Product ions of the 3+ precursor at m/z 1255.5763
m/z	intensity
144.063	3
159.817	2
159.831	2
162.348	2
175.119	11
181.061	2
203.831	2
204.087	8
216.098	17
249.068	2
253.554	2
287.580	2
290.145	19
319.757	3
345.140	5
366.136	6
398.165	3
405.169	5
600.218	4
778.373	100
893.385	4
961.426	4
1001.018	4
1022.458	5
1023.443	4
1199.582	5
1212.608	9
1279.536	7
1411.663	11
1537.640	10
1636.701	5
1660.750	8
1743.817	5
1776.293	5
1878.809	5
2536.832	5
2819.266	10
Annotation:
- 175.119: y1
- 290.145: y2
- 405.169: y3
- 778.373: y6
- 893.385: y7
- 1022.458: y8
- 1279.536: y10
- 1537.640: y12
- 1636.701: y13
- 1878.809: y15
- 216.098: b2
- 345.140: b3
- 600.218: b6-H2O
Possible sequences:
1) SQETGDLDVGGLQETDKIIEVEEEQEDPYLN[Deamidated]DR [0.90]
Molecular formula: C157H246N40O67
Calculated mass: 3763.7072 Da
Error: -0.0 ppm
Matched intensity: 64%
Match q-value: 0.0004
From protein: Fibulin-1 (FBLN1, P23142)
Position in protein: 147-179
Precursor neutral mass: 3763.707 Da
Order not shown by the fragments: S1-Q2, T4-I18, I19-E20, E24-Q25, P28-L30

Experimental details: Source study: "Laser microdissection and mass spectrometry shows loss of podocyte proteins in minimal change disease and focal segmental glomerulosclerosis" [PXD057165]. Source organism: Homo sapiens. Conditions of this sample: material: kidney glomeruli (laser-microdissected, FFPE biopsy); clinical group: minimal change disease. Digestion: trypsin. The mass spectrometer was Q Exactive.